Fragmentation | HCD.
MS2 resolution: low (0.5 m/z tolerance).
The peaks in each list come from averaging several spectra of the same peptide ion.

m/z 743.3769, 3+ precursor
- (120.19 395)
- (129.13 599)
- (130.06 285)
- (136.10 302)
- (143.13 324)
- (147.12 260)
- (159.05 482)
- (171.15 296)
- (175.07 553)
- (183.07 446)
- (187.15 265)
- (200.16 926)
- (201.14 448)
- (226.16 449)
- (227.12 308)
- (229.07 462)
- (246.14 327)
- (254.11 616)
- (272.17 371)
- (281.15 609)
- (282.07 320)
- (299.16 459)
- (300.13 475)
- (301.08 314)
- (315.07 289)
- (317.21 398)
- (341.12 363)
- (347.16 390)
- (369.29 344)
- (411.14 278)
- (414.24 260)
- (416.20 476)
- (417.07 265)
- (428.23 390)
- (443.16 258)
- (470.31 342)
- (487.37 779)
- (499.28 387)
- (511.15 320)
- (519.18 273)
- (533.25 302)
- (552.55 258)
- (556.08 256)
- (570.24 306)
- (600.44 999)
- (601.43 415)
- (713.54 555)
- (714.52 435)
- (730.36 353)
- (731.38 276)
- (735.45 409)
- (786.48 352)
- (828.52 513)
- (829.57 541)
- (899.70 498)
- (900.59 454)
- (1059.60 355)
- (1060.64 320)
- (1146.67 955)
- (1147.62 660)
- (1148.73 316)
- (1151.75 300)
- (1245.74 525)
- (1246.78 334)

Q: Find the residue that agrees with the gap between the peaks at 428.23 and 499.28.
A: That is a gap of 71.05, so it matches alanine (A) (residue mass 71.04).

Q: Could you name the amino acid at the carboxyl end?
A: Arginine (R)

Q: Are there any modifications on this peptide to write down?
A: Yes. On the peptide: carbamidomethylation on C7 and carbamidomethylation on C13.

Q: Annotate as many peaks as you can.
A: {"y6": 600.44, "y11": 1146.67, "b2": 200.16, "y5": 487.37, "y11+i": 1147.62, "y7": 713.54, "y1": 175.07, "y12": 1245.74, "y8": 828.52, "y9": 899.70, "y4": 416.20, "b3 or y3-H2O": 299.16, "y6+i": 601.43, "y3": 317.21, "b4": 428.23, "b5": 499.28, "y10": 1059.60, "b7": 730.36, "y12+i": 1246.78, "y2": 246.14, "b8^2": 414.24}

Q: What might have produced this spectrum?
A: {"AQVEAAC[+57.0215]PGVVSC[+57.0215]ADILAVAAR": "99%"}

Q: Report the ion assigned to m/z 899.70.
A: m/z 899.70 corresponds to y9, i.e. the last 9 residues (ADILAVAAR), charge 1+.

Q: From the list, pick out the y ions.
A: y1, y2, y3, y4, y5, y6, y7, y8, y9, y10, y11 and y12.